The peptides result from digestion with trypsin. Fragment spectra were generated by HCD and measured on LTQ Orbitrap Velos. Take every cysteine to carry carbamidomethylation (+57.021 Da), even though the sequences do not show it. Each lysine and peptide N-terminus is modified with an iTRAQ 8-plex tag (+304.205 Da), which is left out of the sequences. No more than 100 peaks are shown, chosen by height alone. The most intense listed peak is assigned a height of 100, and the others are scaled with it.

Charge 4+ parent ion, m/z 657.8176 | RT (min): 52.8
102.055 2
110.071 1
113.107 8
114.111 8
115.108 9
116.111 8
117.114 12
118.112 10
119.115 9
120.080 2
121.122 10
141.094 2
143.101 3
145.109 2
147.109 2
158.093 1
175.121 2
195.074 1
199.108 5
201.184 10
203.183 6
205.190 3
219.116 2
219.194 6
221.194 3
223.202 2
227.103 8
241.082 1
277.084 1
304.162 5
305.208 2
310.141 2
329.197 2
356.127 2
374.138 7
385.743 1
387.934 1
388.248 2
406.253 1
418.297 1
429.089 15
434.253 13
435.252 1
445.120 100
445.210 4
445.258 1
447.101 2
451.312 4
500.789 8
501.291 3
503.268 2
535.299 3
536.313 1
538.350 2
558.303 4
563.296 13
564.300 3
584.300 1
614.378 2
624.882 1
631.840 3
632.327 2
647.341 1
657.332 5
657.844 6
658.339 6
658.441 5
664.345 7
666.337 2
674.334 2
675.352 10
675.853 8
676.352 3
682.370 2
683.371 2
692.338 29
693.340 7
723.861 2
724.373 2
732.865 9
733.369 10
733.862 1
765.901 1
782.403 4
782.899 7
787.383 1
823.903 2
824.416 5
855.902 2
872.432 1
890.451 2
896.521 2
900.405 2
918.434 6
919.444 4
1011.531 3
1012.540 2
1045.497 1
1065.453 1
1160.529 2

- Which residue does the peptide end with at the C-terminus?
  The residue is lysine (K).

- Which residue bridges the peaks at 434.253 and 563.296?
  The observed gap, 129.043, agrees with the residue mass of glutamate (E), 129.043.

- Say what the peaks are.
  y1 at 451.31; y2 at 614.38; y3++ at 385.74; y5++ at 500.79; y6++ at 558.30; y7++ at 631.84; y8++ at 675.35; y9++ at 732.87; y10++ at 782.40; b1 at 434.25; b2 at 563.30; b3 at 692.34; b5 at 918.43; y9-H2O++ at 723.86; b3-H2O at 674.33; a2 at 535.30; a3 at 664.35; int. PEM[Oxidation]-H2O at 356.13; int. PEM[Oxidation] at 374.14; immonium E at 102.06; intact tag at 305.21; reporter at 113.11; reporter at 114.11; reporter at 115.11; reporter at 116.11; reporter at 117.11; reporter at 118.11; reporter at 119.12; reporter at 121.12; b1 M+1 at 435.25; y5++ M+1 at 501.29; b2 M+1 at 564.30; y8++ M+1 at 675.85; y8++ M+2 at 676.35; b3 M+1 at 693.34; y9-H2O++ M+1 at 724.37; y9++ M+1 at 733.37; y9++ M+2 at 733.86; y10++ M+1 at 782.90; b5 M+1 at 919.44

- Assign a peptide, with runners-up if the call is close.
  EEEPEM[Oxidation]VDSFDTERYK
Estimated confidence: confident
Other contenders: none